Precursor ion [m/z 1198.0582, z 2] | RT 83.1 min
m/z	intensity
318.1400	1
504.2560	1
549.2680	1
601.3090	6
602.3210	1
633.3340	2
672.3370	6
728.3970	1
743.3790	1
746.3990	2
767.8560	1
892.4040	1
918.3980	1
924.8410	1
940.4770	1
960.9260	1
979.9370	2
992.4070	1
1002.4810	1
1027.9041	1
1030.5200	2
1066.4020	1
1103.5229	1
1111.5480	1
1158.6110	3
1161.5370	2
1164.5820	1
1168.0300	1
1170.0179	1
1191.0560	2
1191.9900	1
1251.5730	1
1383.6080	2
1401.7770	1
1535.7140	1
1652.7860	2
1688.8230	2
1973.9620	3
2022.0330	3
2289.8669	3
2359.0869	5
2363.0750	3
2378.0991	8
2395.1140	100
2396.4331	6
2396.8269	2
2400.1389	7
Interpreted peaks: y4+ 504.26; y5+ +P 601.31; y6+ +A 672.34; y7+ +A 743.38; y14++ 767.86; b6+ 633.33; b7+ +I 746.40; b12+ 1383.61; b15+ +PAT 1652.79; b3-H2O+ 318.14; b7-H2O+ 728.40; b11-H2O+ 1251.57
Rank 1: AYTSPLIDM(+15.99)FNNPATAAPNSQR
Conf.: highly likely
Modified residues: oxidation on M9 | Elemental formula: C103H159N29O35S | Monoisotopic mass: 2394.1274 Da | Bond coverage: 8 of 21 | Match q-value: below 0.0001 | Protein: BAR/IMD domain-containing adapter protein 2-like 1 (BAIAP2L1, Q9UHR4) | Residues the ladder does not order: A1-L6, M9-N12, P13-T15, N19-R22

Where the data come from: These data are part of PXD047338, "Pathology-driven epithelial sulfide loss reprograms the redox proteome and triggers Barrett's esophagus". Sample: Homo sapiens. Sample details: material: esophageal biopsy. The protease here was trypsin. Instrument | timsTOF Pro 2.